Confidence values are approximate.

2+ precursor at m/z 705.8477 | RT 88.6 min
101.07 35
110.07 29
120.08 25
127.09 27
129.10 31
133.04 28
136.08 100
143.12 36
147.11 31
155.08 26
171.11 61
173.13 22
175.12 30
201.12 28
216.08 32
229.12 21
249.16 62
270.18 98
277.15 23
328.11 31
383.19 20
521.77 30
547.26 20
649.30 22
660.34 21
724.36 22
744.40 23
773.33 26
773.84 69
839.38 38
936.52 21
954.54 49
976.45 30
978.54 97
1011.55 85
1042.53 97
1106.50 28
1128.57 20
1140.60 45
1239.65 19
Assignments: y1 +K 147.11; y9 1128.57; b2 +GP 155.08; y1-H2O 129.10; a2 127.09; imm(Q) 101.07; imm(F) 120.08; imm(Y) 136.08
Peptide call: GPQNEDISYFIK (90%)
Theoretical neutral mass: 1409.6827 Da | Mass error: -1.3 ppm | Cleavages seen: 3 of 11 | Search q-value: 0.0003

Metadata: Proteins were cut into peptides with trypsin. The fragmentation method was HCD.